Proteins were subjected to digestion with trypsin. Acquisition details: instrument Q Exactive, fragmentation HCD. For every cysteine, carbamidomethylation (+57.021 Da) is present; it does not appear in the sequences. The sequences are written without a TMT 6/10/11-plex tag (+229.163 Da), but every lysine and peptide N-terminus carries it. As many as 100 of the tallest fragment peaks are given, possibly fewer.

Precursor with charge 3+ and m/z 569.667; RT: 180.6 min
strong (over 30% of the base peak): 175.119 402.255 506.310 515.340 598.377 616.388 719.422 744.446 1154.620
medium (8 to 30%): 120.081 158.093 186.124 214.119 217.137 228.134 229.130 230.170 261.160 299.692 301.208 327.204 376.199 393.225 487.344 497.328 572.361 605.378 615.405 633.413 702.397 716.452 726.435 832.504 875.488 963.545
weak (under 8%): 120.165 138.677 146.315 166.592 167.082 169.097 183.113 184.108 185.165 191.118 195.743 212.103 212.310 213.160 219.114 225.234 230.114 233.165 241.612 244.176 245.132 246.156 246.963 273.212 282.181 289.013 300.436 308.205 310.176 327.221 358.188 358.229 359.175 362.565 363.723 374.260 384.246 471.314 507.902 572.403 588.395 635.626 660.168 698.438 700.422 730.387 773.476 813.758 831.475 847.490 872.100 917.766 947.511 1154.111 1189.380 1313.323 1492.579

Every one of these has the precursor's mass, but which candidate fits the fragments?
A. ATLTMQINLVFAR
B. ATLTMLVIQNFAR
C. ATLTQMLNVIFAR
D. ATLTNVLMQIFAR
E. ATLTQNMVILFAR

Answer: C

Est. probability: 99%
Peak identities: 175.119 [y1], 246.156 [y2], 393.225 [y3], 506.310 [y4], 605.378 [y5], 719.422 [y6], 832.504 [y7], 963.545 [y8], 301.208 [b1], 402.255 [b2], 515.340 [b3], 616.388 [b4], 744.446 [b5], 875.488 [b6], 158.093 [y1-NH3], 229.130 [y2-NH3], 376.199 [y3-NH3], 702.397 [y6-NH3], 384.246 [b2-H2O], 497.328 [b3-H2O], 598.377 [b4-H2O], 726.435 [b5-H2O], 273.212 [a1], 374.260 [a2], 487.344 [a3], 588.395 [a4], 716.452 [a5], 847.490 [a6], 185.165 [internal VI-CO], 186.124 [internal NV-CO], 191.118 [internal FA-CO], 212.103 [internal TQ-H2O], 213.160 [internal VI], 214.119 [internal NV], 217.137 [internal ML-CO], 219.114 [internal FA], 228.134 [internal LN], 230.114 [internal TQ], 233.165 [internal IF-CO], 245.132 [internal ML], 261.160 [internal IF], 327.204 [internal LNV], 359.175 [internal MLN], 120.081 [imm. F], 230.170 [intact tag]